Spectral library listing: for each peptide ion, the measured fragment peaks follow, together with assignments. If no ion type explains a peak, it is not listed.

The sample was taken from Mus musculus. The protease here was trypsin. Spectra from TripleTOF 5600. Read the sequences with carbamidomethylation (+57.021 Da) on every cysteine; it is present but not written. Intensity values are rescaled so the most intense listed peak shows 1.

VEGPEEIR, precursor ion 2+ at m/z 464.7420
102.054 0.065 = E immonium; 127.088 0.048 = GP-CO internal
155.083 0.028 = GP internal; 175.121 0.060 = y1
201.126 0.177 = a2; 227.103 0.080 = PE internal
229.118 0.211 = b2; 271.179 0.043 = y2-NH3
286.145 0.057 = b3; 288.202 0.277 = y2
356.149 0.049 = PEE internal; 399.241 0.030 = y3-H2O
417.251 0.077 = y3; 528.273 0.074 = y4-H2O
626.318 0.028 = y5-NH3; 643.345 0.094 = y5
683.333 0.031 = y6-NH3; 700.364 1.000 = y6
811.386 0.037 = y7-H2O; 829.393 0.186 = y7
Chance of being right: 99%